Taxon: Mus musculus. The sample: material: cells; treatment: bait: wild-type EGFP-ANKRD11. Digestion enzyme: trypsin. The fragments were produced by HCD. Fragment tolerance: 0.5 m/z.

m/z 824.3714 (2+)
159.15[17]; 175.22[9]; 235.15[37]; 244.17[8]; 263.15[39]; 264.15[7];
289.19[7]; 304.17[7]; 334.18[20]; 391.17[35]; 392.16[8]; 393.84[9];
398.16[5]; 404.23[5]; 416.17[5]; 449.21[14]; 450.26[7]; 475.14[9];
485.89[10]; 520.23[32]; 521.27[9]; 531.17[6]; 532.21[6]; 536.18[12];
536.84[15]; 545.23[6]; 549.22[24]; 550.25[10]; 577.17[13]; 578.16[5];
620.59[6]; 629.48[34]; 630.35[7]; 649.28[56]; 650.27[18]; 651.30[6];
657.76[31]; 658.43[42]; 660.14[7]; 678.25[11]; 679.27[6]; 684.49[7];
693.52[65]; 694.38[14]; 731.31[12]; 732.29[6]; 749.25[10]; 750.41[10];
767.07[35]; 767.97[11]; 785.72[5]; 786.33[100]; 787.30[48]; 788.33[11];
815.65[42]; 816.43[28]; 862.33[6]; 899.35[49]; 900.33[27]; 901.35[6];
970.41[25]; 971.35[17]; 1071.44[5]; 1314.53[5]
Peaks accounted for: 175.22 -> y1 | 289.19 -> y2 | 449.21 -> y3 | 520.23 -> y4 | 649.28 -> y5 | 786.33 -> y6 | 899.35 -> y7 | 970.41 -> y8 | 485.89 -> y8^2 | 1071.44 -> y9 | 536.18 -> y9^2 | 629.48 -> y10^2 | 1314.53 -> y11 | 657.76 -> y11^2 | 693.52 -> y12^2 | 767.07 -> y13^2 | 263.15 -> b2 | 334.18 -> b3 | 391.17 -> b4 | 577.17 -> b5 | 678.25 -> b6 | 749.25 -> b7 | 862.33 -> b8 | 684.49 -> y12-18^2 | 660.14 -> b6-18 | 731.31 -> b7-18 | 235.15 -> a2 | 549.22 -> a5 | 815.65 -> prec-18^2 | 159.15 -> imm W | 392.16 -> b4 iso1 | 521.27 -> y4 iso1 | 578.16 -> b5 iso1 | 679.27 -> b6 iso1 | 732.29 -> b7-18 iso1 | 787.30 -> y6 iso1 | 900.33 -> y7 iso1 | 971.35 -> y8 iso1
Top candidate: DFAGWTALHEAC(cam)NR (99%)
PTMs: carbamidomethylation on C12 | Elemental formula: C71H102N22O22S | Calculated monoisotopic mass: 1646.7260 Da | Error: +1.4 ppm | Protein: Ankyrin repeat domain-containing protein 11 (Ankrd11, E9Q4F7) | Organism: Mus musculus